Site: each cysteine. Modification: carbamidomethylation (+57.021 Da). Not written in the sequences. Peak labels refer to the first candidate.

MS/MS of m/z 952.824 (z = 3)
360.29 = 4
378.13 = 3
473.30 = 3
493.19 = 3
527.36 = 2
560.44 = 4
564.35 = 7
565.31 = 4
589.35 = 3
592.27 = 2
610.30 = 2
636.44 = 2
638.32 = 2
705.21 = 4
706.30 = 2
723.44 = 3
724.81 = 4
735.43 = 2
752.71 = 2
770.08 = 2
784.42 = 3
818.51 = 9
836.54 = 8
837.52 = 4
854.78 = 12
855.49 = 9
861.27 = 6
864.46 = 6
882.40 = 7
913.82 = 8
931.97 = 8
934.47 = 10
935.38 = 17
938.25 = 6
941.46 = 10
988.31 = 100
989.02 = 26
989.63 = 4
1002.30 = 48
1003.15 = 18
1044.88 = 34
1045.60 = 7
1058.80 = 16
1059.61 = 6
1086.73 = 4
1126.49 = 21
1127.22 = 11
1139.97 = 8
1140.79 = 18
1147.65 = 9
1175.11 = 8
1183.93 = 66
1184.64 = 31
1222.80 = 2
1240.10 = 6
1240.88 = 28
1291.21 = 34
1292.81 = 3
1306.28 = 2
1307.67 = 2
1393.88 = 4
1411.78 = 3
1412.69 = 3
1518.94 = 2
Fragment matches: y4 at 564.35, y17++ at 1002.30, y18++ at 1058.80, y19++ at 1139.97, y20++ at 1183.93, y21++ at 1240.10, b3 at 378.13, b3-H2O at 360.29, b4-H2O at 473.30, b6-H2O at 723.44, b7-H2O at 836.54, b8-NH3 at 934.47, b7-H2O M+1 at 837.52
Peptide matches: {"FETLSYLPDLS[+27.9949]DVELAKEVDYLLR": "30%"}
Neutral mass: 2855.450 Da

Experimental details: The material is from Arabidopsis thaliana. Digestion of the proteins employed trypsin. Analysis was carried out on LTQ Orbitrap Velos. Fragment masses are of low resolution, good to about 0.5 m/z.